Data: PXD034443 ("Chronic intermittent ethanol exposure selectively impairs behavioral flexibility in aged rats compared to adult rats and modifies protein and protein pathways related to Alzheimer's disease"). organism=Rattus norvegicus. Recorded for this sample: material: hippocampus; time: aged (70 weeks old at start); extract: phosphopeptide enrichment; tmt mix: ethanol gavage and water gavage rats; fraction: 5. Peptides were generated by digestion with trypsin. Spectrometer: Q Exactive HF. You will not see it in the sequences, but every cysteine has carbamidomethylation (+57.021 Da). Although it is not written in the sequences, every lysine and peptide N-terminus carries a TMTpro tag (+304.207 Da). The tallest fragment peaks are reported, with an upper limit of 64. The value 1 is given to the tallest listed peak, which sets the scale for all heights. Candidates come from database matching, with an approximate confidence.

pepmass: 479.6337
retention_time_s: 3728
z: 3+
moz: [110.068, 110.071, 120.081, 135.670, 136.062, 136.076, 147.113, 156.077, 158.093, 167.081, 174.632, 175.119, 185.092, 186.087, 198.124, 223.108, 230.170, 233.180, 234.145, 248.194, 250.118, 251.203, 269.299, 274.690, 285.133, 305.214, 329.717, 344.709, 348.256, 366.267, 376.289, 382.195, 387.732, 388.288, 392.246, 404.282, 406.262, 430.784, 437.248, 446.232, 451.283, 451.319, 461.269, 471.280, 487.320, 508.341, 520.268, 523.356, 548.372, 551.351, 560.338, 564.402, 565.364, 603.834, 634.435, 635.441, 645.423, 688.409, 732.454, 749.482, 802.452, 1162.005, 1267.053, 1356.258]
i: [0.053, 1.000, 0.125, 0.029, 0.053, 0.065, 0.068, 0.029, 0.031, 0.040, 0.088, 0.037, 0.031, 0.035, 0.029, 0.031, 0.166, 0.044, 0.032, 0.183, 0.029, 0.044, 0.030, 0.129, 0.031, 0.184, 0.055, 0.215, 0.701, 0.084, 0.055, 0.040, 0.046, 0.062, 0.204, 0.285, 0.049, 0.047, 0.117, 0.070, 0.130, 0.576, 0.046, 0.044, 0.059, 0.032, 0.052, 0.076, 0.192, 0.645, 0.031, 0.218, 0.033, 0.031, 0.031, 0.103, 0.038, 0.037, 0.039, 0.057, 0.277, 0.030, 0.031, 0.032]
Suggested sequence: VFHNALK
Assignment confidence: 0.99
Could also be: none
Mods: only the fixed ones | Calculated mass: 1435.8797 Da | Bond coverage: 6 of 6 | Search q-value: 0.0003 | Species: Rattus norvegicus | Order not shown by the fragments: none
Explained peaks: 110.071 [H immonium], 120.081 [F immonium], 158.093 [int NA-CO], 186.087 [int NA], 285.133 [int FH], 305.214 [intact tag], 344.709 [b3++], 376.289 [a1], 404.282 [b1], 437.248 [b5++], 451.319 [y1], 523.356 [a2], 551.351 [b2], 564.402 [y2], 635.441 [y3], 688.409 [b3], 732.454 [y4-NH3], 749.482 [y4], 802.452 [b4]